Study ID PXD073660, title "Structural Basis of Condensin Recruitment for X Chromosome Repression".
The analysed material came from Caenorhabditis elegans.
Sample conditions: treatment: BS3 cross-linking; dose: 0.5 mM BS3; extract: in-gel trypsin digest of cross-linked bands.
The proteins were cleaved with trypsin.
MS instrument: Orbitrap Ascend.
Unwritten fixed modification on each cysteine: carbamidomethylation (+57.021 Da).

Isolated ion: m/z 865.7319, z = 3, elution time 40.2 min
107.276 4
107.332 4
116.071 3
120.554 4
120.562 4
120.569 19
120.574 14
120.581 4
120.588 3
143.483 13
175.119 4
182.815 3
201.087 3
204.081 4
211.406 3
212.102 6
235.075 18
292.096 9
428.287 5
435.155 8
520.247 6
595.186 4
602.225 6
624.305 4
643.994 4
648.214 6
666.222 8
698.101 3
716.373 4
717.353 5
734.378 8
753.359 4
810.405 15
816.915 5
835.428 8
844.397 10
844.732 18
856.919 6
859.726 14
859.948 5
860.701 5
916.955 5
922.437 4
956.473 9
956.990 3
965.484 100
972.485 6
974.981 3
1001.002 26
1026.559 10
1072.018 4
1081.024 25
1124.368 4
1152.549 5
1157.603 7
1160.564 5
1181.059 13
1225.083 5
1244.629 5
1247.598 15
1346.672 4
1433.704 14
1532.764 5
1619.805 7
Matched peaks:
- 175.119: y1
- 201.087: int(GE[Methyl])
- 212.102: int(PN)
- 235.075: b2
- 292.096: b3
- 435.155: b4
- 520.247: y6
- 595.186: b5
- 602.225: b6-CH4SO
- 624.305: y13++
- 648.214: b6-H2O
- 666.222: b6
- 716.373: y8-H2O
- 717.353: y15++
- 734.378: y8
- 810.405: y17++
- 835.428: y9
- 844.397: precursor-CH4SO+++
- 844.732: precursor-CH4SO+++ iso1
- 859.726: precursor-H2O+++
- 916.955: y19++
- 956.473: y20-H2O++
- 965.484: y20++
- 972.485: y10
- 1001.002: y21++
- 1072.018: y22-H2O++
- 1081.024: y22++
- 1152.549: y23++
- 1160.564: y12
- 1181.059: y24++
- 1247.598: y13
- 1346.672: y14
- 1433.704: y15
- 1532.764: y16
- 1619.805: y17
Plausible peptides: {"M[Oxidation]SGE[Methyl]CAPNVSVSVSTSHTTISGGGSR": "90%"}
Calculated mass: 2594.1701 Da; Matched intensity: 72%; Source protein: Keratin, type II cytoskeletal 1 (KRT1, P04264); Precursor neutral mass: 2594.174 Da; Order not fixed by the main ion series: M1-S2, N8-V9, T15-S16, T19-I20, S21-S25